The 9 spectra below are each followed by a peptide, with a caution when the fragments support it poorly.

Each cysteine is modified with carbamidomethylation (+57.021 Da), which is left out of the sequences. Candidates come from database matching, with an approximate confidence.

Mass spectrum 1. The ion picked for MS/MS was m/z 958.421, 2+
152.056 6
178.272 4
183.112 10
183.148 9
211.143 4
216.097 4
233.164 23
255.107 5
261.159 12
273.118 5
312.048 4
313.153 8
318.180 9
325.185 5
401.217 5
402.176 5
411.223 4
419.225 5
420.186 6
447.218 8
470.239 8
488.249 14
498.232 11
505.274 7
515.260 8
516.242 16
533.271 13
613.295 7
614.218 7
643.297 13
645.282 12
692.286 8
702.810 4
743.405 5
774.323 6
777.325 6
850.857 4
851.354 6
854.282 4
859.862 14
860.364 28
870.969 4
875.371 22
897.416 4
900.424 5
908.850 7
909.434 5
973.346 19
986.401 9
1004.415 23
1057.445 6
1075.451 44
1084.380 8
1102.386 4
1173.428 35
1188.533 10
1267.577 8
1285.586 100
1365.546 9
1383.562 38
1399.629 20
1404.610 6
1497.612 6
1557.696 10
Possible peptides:
#1 LFGTNPIAETEES[+79.9663]GNEK	99%
Mods: phosphorylation on S13
Calculated mass: 1914.8248 Da
Intensity explained: 77%
Bond coverage: 9 of 16
Explained peaks:
internal-PI-CO	183.148
internal-PI	211.143
internal-TN	216.097
a2	233.164
internal-GTN-H2O	255.107
b2	261.159
internal-GTN	273.118
internal-TNP	313.153
b3	318.180
internal-NPI	325.185
b4-H2O	401.217
internal-PIAE	411.223
b4	419.225
internal-FGTN	420.186
y4	447.218
a5	505.274
b5-H2O	515.260
b5-NH3	516.242
b5	533.271
b6-NH3	613.295
y5	614.218
y12-H3PO4(2+)	643.297
y6-H3PO4	645.282
y12(2+)	692.286
b7	743.405
y7-H3PO4	774.323
y7-H2O	854.282
y8-H3PO4	875.371
prec-H3PO4(2+)	909.434
y8	973.346
y9-H3PO4	1004.415
y10-H3PO4	1075.451
y9-H2O	1084.380
y9	1102.386
y10	1173.428
y11-H3PO4	1188.533
b12-NH3	1285.586
y12-H2O	1365.546
y12	1383.562
y13-H3PO4	1399.629
y13	1497.612
y15-H3PO4	1557.696

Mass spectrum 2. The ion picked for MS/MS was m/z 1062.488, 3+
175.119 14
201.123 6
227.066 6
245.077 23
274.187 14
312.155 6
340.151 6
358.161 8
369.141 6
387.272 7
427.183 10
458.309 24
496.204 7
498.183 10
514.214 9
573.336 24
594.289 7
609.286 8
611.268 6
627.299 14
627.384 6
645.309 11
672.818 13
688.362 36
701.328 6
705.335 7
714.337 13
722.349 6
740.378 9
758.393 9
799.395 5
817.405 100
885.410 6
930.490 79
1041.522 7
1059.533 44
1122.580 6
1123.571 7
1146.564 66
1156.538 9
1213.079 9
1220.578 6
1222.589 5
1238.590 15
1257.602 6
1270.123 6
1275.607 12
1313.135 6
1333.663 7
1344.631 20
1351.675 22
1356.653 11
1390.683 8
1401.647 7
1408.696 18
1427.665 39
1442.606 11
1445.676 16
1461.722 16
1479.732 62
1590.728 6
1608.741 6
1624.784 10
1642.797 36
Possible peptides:
#1 EDISSLILDHDLGAYTS[+79.9663]ESEIEDDAIVR	98%
Mods: phosphorylation on S17
Calculated mass: 3184.4337 Da
Intensity explained: 80%
Bond coverage: 22 of 27
Explained peaks:
y1	175.119
internal-IS	201.123
b2-H2O	227.066
b2	245.077
y2	274.187
b3-H2O	340.151
b3	358.161
y3	387.272
b4-H2O	427.183
y4	458.309
b5-H2O	514.214
y5	573.336
b6-H2O	627.299
b6	645.309
y12-H3PO4(2+)	672.818
y6	688.362
b7	758.393
y7-H2O	799.395
y7	817.405
y8	930.490
y9-H2O	1041.522
y9	1059.533
b10	1123.571
y10	1146.564
b11-H2O	1220.578
b11	1238.590
y11-H2O	1257.602
y11	1275.607
b12-H2O	1333.663
y12-H3PO4	1344.631
b12	1351.675
b13-H2O	1390.683
b13	1408.696
y12	1442.606
y13-H3PO4	1445.676
b14-H2O	1461.722
b14	1479.732
y14-H3PO4	1608.741
b15-H2O	1624.784
b15	1642.797

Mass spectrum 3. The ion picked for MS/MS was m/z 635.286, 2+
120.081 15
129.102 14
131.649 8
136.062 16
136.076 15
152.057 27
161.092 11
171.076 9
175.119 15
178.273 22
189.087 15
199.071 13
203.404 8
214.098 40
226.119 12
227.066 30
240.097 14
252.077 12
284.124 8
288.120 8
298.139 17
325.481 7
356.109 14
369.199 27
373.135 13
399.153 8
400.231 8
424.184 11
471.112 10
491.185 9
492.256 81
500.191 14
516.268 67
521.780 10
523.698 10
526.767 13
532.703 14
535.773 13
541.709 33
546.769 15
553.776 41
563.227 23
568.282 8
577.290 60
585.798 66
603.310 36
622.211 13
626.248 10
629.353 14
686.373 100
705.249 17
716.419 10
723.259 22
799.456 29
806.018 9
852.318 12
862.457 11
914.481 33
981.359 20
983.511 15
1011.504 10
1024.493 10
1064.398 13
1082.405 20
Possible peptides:
#1 TSS[+79.9663]DLGIFGHR	99%
Mods: phosphorylation on S3
Calculated mass: 1268.5551 Da
Intensity explained: 36%
Bond coverage: 8 of 10
Explained peaks:
Imm-F	120.081
a2	161.092
b2-H2O	171.076
y1	175.119
b2	189.087
y3	369.199
b4-H3PO4	373.135
y7(2+)	400.231
b4	471.112
y9-H3PO4(2+)	492.256
y4	516.268
y10-H3PO4(2+)	535.773
y5	629.353
y6	686.373
y7	799.456
y8	914.481
y9-H3PO4	983.511

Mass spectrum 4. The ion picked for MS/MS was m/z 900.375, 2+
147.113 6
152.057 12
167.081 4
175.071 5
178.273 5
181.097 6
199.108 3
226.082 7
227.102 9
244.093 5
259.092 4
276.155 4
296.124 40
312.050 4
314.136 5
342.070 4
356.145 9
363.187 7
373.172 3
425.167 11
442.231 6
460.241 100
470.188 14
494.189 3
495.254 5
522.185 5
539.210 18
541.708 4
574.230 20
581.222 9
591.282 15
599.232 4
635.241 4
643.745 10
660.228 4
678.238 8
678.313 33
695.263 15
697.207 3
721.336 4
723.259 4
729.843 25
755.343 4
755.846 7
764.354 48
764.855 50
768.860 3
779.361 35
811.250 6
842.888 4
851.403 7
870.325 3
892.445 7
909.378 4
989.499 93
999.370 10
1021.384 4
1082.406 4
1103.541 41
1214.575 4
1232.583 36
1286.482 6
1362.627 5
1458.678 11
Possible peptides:
#1 SSS[+79.9663]PEENPITSMPSEK	98%
Mods: phosphorylation on S3
Calculated mass: 1798.7332 Da
Intensity explained: 75%
Bond coverage: 13 of 15
Explained peaks:
y1	147.113
b2	175.071
internal-PE-CO	199.108
internal-PE	227.102
b3-H3PO4	244.093
internal-EE	259.092
y2	276.155
internal-PSE-H2O	296.124
internal-PSE	314.136
b3	342.070
internal-PEE	356.145
y3	363.187
y4-H2O	442.231
y4	460.241
b5-H3PO4	470.188
y9(2+)	495.254
y5	591.282
b6-H3PO4	599.232
y6	678.313
b6	697.207
y13-NH3(2+)	721.336
y13(2+)	729.843
y14-H3PO4(2+)	764.354
y14-H3PO4(2+) 13C	764.855
y7	779.361
b7	811.250
y8	892.445
y9	989.499
b9	1021.384
y10	1103.541
y11-H2O	1214.575
y11	1232.583
y13	1458.678

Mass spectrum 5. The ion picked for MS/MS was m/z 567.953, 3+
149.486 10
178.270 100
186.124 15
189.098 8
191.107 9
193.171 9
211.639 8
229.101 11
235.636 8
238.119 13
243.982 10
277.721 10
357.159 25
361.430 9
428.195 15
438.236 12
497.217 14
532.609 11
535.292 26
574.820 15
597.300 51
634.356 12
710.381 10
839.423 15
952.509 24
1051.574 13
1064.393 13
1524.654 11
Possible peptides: not identified

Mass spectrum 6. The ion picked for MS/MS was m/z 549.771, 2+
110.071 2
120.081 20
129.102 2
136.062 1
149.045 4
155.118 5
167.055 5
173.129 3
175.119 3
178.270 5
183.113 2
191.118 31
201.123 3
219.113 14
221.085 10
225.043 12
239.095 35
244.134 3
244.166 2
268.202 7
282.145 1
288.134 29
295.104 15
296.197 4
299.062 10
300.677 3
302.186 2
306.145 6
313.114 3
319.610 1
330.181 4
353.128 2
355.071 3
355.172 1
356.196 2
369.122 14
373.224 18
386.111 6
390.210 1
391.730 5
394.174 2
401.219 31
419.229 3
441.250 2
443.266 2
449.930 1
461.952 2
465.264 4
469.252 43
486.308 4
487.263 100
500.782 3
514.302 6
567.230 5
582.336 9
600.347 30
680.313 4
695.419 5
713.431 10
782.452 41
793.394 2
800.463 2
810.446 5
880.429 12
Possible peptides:
#1 AFS[+79.9663]IIPSQR	99%
Mods: phosphorylation on S3
Calculated mass: 1097.5271 Da
Intensity explained: 66%
Bond coverage: 6 of 8
Explained peaks:
Imm-F	120.081
y1	175.119
a2	191.118
b2	219.113
y4(2+)	244.134
b3-H3PO4	288.134
y5(2+)	300.677
b3	386.111
y3	390.210
y7-H3PO4(2+)	391.730
internal-S[+79.9663]II	394.174
b4-H3PO4	401.219
y8-H3PO4(2+)	465.264
y4-H2O	469.252
y4	487.263
prec-H3PO4(2+)	500.782
b5-H3PO4	514.302
y5-H2O	582.336
y5	600.347
y6-H2O	695.419
y6	713.431
y7-H3PO4	782.452
y7	880.429

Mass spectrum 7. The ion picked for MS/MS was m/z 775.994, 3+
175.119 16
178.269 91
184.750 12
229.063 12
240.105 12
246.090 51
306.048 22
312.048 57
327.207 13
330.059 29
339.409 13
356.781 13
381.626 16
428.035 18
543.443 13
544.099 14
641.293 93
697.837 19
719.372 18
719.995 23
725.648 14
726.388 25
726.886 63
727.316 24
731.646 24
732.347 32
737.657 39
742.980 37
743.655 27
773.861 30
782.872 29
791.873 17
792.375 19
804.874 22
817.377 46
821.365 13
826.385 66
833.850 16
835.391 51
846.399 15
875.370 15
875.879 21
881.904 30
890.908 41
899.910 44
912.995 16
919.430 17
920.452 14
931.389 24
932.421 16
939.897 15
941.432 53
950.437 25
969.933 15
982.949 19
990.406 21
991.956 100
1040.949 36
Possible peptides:
#1 MNTTESTS[+79.9663]LPSGYASSADRDR	90%
Mods: phosphorylation on S8
Calculated mass: 2324.9580 Da
Intensity explained: 38%
Bond coverage: 6 of 20
Explained peaks:
y1	175.119
b2-NH3	229.063
b2	246.090
y12(2+)	641.293
y13(2+)	697.837
y14-H3PO4(2+)	732.347
y15-H3PO4(2+)	782.872
y16-H3PO4(2+)	826.385
y16(2+)	875.370
y16(2+) 13C	875.879
y17-H3PO4(2+)	890.908
y17-NH3(2+)	931.389
y17(2+)	939.897
y18-H3PO4(2+)	941.432
b19-H3PO4(2+)	969.933
y19-H3PO4(2+)	991.956
y19(2+)	1040.949

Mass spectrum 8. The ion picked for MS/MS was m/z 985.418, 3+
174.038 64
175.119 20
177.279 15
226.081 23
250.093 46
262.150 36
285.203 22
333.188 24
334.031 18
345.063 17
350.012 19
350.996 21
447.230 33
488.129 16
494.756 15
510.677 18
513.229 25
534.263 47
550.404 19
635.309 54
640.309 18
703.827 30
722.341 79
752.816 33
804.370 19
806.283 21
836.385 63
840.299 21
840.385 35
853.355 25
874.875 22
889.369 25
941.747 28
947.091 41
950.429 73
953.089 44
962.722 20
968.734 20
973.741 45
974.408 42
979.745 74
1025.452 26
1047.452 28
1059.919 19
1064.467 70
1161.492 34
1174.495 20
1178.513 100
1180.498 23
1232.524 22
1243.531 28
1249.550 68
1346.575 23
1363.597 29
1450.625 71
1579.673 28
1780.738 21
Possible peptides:
#1 RKS[+79.9663]QAYGATMSNESNANNNNSTSNASR	85%
#2 RKSQAYGAT[+79.9663]MSNESNANNNNSTSNASR	10%
#3 RKSQAYGATMS[+79.9663]NESNANNNNSTSNASR	5%
The doubt is over which residue is modified.
Mods: phosphorylation on S3
Calculated mass: 2953.2370 Da
Intensity explained: 62%
Bond coverage: 17 of 26
Explained peaks, taking the likeliest candidate:
y1	175.119
y2	262.150
b2	285.203
y3	333.188
y4	447.230
b9-H2O(2+)	513.229
y5	534.263
y6	635.309
b13-H3PO4(2+)	703.827
y7	722.341
b13(2+)	752.816
b15-H3PO4(2+)	804.370
y8	836.385
b15(2+)	853.355
y9	950.429
prec-NH3(3+)	979.745
b9-H2O	1025.452
y10-NH3	1047.452
y10	1064.467
y11-NH3	1161.492
y11	1178.513
y12-NH3	1232.524
b11-H2O	1243.531
y12	1249.550
y13-NH3	1346.575
y13	1363.597
y14	1450.625
y15	1579.673
y17	1780.738

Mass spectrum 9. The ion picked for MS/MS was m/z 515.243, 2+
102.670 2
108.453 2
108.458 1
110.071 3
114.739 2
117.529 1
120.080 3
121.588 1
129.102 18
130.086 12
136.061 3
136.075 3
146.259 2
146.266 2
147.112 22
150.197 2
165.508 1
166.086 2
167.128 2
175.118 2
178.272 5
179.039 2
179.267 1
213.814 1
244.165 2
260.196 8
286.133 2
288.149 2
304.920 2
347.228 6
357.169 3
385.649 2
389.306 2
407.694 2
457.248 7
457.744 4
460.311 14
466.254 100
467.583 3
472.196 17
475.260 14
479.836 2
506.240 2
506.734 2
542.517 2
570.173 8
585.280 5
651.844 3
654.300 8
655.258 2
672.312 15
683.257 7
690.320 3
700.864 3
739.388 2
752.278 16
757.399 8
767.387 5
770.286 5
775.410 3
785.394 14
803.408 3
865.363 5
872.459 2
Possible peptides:
#1 RMS[+79.9663]DLSLK	99%
Mods: phosphorylation on S3
Calculated mass: 1028.4726 Da
Intensity explained: 70%
Bond coverage: 5 of 7
Explained peaks:
y1-H2O	129.102
y1-NH3	130.086
y1	147.112
y2	260.196
b2	288.149
y3	347.228
b3-H3PO4	357.169
b6(2+)	385.649
y4	460.311
prec-H3PO4(2+)	466.254
b4-H3PO4	472.196
prec-H2O(2+)	506.240
prec-NH3(2+)	506.734
b4	570.173
b5-H3PO4	585.280
a5	655.258
b6-H3PO4	672.312
b5	683.257
b6-H2O	752.278
b6	770.286
b7-H3PO4	785.394
b7-H2O	865.363

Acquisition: Species listed for the study: Saccharomyces cerevisiae and Homo sapiens. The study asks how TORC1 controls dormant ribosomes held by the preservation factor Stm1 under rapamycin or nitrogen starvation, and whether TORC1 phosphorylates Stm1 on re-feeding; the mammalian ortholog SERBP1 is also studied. For these measurements the instrument was Orbitrap Fusion Lumos.